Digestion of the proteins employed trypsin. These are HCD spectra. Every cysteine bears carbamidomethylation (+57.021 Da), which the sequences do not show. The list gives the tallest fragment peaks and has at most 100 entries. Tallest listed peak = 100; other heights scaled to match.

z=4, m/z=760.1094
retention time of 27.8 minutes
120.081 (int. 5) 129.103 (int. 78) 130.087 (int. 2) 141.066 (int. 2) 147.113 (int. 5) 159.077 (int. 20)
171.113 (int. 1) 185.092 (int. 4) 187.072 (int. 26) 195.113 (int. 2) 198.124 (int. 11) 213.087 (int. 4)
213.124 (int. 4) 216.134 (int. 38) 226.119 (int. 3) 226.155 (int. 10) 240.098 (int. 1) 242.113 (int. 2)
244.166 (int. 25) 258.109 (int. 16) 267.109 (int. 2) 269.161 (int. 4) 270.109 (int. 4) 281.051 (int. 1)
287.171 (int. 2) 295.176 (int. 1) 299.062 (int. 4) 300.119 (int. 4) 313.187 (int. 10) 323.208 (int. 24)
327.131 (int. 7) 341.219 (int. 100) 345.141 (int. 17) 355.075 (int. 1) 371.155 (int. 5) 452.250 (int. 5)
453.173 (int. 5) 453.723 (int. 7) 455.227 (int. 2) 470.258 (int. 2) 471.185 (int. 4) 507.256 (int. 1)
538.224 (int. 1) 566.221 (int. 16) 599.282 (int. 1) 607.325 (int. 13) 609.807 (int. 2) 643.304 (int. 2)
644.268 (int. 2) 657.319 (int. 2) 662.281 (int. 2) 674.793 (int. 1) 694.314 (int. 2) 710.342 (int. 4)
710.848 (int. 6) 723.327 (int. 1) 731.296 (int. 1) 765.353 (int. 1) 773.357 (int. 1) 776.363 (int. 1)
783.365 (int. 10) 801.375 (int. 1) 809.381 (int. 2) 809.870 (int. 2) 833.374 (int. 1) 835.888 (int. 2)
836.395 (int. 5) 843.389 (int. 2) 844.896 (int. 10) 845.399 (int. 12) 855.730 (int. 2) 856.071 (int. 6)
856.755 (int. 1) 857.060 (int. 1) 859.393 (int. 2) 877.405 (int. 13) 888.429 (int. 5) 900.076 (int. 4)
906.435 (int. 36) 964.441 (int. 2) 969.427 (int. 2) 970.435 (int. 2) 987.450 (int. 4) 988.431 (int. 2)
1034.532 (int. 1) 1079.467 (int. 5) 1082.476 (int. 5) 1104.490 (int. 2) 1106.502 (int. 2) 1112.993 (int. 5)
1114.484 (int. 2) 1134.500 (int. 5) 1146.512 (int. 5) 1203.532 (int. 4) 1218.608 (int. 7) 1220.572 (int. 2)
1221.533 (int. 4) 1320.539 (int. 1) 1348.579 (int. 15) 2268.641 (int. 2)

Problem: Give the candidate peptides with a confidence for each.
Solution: DAASKPSGEGSFSKPGDGGSPSKPSDHEPPK (99%)

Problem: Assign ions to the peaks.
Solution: 147.11 y1+; 244.17 y2+; 341.22 y3+; 171.11 y3++; 470.26 y4+; 607.33 y5+; 809.38 y7+; 906.44 y8+; 453.72 y8++; 1034.53 y9+; 1218.61 y11+; 609.81 y11++; 710.34 y14++; 844.90 y17++; 855.73 y26+++; 187.07 b2+; 258.11 b3+; 345.14 b4+; 657.32 b7+; 843.39 b9+; 987.45 b11+; 1134.50 b12+; 1221.53 b13+; 809.87 b17++; 964.44 b30+++; 129.10 y1-H2O+; 130.09 y1-NH3+; 226.16 y2-H2O+; 323.21 y3-H2O+; 452.25 y4-H2O+; 888.43 y8-H2O+; 835.89 y17-H2O++; 836.40 y17-NH3++; 240.10 b3-H2O+; 327.13 b4-H2O+; 455.23 b5-H2O+; 969.43 b11-H2O+; 1203.53 b13-H2O+; 1106.50 b24-NH3++; 159.08 a2+; 185.09 int. PS; 195.11 int. PP; 198.12 int. SK-H2O; 216.13 int. SK; 242.11 int. PSG; 267.11 int. HE; 269.16 int. ASK-H2O; 270.11 int. PGD; 287.17 int. ASK; 295.18 int. SKP-H2O; 300.12 int. PSD; 313.19 int. SKP; 371.16 int. PSGE; 471.19 int. PGDGGS; 566.22 int. PSDHE; 120.08 immonium F; 710.85 y14++ iso1; 845.40 y17++ iso1; 856.07 y26+++ iso1; 970.44 b11-H2O+ iso1